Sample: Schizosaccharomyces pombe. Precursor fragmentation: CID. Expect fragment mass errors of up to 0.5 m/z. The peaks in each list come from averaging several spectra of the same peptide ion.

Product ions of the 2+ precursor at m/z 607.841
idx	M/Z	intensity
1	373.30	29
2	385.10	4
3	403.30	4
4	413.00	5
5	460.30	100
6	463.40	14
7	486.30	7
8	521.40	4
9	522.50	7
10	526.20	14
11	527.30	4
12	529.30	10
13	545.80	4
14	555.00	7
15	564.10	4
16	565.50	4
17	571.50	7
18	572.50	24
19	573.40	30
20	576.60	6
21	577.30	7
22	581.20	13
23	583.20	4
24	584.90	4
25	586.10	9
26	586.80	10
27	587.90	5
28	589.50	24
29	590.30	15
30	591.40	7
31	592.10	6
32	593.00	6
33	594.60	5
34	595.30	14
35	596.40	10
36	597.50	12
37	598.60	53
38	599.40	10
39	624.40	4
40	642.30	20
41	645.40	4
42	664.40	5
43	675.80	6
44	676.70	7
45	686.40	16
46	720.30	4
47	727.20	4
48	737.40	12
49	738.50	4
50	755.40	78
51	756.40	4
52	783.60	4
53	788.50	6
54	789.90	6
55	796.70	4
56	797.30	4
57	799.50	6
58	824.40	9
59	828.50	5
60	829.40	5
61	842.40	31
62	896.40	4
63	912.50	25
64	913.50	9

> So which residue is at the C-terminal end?
R, that is, arginine.

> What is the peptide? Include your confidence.
- DTQALILSPTR [99%]

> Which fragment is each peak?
{"373.30": "y3", "460.30": "y4", "529.30": "b5", "573.40": "y5", "598.60": "parent-18^2", "624.40": "b6-18", "642.30": "b6", "686.40": "y6", "737.40": "b7-18", "755.40": "b7", "756.40": "b7 M+1", "799.50": "y7", "824.40": "b8-18", "842.40": "b8"}

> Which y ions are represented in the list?
y3, y4, y5, y6 and y7.